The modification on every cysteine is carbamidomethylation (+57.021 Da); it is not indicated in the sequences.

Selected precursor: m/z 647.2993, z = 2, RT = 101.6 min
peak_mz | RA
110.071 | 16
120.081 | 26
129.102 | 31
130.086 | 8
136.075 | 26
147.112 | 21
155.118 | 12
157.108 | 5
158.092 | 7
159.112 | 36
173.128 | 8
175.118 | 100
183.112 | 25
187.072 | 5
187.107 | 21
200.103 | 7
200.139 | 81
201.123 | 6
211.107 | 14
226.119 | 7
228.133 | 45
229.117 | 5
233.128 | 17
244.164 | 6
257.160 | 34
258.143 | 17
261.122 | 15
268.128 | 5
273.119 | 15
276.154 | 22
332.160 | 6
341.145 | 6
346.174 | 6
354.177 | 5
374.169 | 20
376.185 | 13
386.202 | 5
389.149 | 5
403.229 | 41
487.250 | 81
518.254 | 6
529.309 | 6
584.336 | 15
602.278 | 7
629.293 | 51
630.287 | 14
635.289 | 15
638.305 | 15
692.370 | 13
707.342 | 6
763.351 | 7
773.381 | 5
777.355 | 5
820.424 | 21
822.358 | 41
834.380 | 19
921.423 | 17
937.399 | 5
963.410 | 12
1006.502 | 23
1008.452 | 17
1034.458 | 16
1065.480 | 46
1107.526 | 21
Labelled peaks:
  129.102 y1-H2O+
  130.086 y1-NH3+
  136.075 imm(Y)
  147.112 y1+
  159.112 int(SV-CO)
  187.107 int(SV)
  200.139 a2+
  211.107 b2-NH3+
  228.133 b2+
  257.160 a3+
  258.143 y2-H2O+
  268.128 b3-NH3+
  276.154 y2+
  341.145 int(PNE)
  354.177 b4-H2O+
  374.169 y6-H2O++
  487.250 y4+
  602.278 y5+
  822.358 y7+
  921.423 y8+
  1008.452 y9+
  1065.480 y10+
Possible sequences:
#1 NLGSVGYDPNEK isolated at M+1 - 75%
#2 N[+0.9840]LGSVGYDPNEK - 15%
A deamidated peptide is hard to tell from a heavier isotope of the unmodified one.
Source protein: Propionyl-CoA carboxylase alpha chain, mitochondrial (PCCA, P05165)
Position in protein: 50-61
Taxon: Homo sapiens

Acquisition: Species sampled: Homo sapiens. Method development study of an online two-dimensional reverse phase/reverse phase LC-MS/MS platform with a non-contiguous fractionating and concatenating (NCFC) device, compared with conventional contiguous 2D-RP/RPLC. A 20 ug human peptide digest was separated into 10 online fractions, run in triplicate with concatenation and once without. Experimental condition: fraction: 08. The sample was digested using trypsin. Fragment ions were generated by HCD.